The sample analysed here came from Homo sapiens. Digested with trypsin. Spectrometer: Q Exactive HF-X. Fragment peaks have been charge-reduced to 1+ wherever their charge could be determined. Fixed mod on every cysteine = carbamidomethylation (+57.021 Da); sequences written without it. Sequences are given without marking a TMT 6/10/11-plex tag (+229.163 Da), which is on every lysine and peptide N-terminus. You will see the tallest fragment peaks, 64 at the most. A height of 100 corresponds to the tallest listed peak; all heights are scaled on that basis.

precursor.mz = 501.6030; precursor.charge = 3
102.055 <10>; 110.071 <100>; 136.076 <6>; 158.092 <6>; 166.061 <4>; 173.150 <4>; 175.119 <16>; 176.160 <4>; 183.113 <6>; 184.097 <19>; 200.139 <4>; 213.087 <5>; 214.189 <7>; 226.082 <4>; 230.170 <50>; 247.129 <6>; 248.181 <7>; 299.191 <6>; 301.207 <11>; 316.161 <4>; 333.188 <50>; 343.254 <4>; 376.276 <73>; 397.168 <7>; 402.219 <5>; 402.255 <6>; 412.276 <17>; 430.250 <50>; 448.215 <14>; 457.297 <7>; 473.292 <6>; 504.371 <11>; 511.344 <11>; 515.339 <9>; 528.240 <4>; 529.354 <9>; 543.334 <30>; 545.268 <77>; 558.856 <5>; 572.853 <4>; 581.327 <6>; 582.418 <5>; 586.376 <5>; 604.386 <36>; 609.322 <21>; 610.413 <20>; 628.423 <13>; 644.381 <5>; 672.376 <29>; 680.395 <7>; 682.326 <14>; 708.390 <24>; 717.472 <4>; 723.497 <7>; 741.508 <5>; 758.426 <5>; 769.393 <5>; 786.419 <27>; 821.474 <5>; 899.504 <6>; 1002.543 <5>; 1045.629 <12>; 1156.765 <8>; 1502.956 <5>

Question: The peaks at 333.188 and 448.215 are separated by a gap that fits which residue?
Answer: The gap comes to 115.027. The residue that fits is aspartate (D), residue mass 115.027.

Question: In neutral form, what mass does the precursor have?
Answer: 1501.787 Da, calculated as (m/z − 1.00728) × 3.

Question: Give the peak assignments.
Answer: 175.12 -> y1; 333.19 -> y3; 448.22 -> y4; 545.27 -> y5; 682.33 -> y6; 397.17 -> b1; 609.32 -> b3; 708.39 -> b4; 821.47 -> b5; 158.09 -> y1-NH3; 316.16 -> y3-NH3; 528.24 -> y5-NH3; 412.28 -> b2-H3PO4; 511.34 -> b3-H3PO4; 610.41 -> b4-H3PO4; 723.50 -> b5-H3PO4; 581.33 -> a3; 680.40 -> a4; 213.09 -> int PD; 110.07 -> imm H; 230.17 -> tag ion

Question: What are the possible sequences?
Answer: S[Phospho]IVVIHPDTGR
P(correct): 0.99

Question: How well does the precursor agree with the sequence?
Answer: That is an error of +1.0 ppm, since the calculated m/z is 501.6025.

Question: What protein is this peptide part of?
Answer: Periplakin (PPL, O60437), residues 1657 to 1667.